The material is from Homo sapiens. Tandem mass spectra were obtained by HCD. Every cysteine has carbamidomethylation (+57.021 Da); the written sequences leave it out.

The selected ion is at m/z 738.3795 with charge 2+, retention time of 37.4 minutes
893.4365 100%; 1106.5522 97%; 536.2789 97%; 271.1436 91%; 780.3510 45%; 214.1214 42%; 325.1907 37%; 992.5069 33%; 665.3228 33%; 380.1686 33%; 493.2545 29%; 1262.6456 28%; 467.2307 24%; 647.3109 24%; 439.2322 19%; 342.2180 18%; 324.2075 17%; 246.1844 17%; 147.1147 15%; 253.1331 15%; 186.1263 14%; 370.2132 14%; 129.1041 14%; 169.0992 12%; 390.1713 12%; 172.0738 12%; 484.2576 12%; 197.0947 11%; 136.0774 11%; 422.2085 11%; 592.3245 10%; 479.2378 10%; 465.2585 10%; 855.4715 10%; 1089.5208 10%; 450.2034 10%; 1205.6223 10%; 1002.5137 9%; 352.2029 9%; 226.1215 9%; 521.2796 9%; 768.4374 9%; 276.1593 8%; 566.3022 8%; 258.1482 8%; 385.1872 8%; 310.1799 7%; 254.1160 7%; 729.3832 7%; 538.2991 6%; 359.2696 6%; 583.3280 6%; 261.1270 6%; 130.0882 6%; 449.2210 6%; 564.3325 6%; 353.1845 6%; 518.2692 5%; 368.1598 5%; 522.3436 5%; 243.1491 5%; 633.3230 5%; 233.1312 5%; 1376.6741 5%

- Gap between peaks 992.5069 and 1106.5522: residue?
  Taking the difference yields 114.0453, in agreement with asparagine (N), residue mass 114.0429.

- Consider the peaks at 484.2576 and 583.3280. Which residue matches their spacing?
  Difference 99.0704, in line with valine (V) (residue mass 99.0684).

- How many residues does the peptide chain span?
  13 residues in total.

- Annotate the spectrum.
  147.1147 → y1+
276.1593 → y2+
536.2789 → y4+
665.3228 → y5+
780.3510 → y6+
893.4365 → y7+
992.5069 → y8+
1106.5522 → y9+
1205.6223 → y10+
1262.6456 → y11+
214.1214 → b2+
271.1436 → b3+
370.2132 → b4+
484.2576 → b5+
583.3280 → b6+
129.1041 → y1-H2O+
130.0882 → y1-NH3+
258.1482 → y2-H2O+
518.2692 → y4-H2O+
647.3109 → y5-H2O+
1089.5208 → y9-NH3+
197.0947 → b2-NH3+
253.1331 → b3-H2O+
254.1160 → b3-NH3+
352.2029 → b4-H2O+
353.1845 → b4-NH3+
467.2307 → b5-NH3+
566.3022 → b6-NH3+
186.1263 → a2+
243.1491 → a3+
342.2180 → a4+
729.3832 → p-H2O++
172.0738 → int(NG)
233.1312 → int(PY-CO)
261.1270 → int(PY)
385.1872 → int(NGVN)
390.1713 → int(EPY)
136.0774 → imm Y

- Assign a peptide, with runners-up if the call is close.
  VNGVNVLDEPYEK
Confidence in the match: very strong

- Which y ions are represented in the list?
  y1, y2, y4, y5, y6, y7, y8, y9, y10 and y11.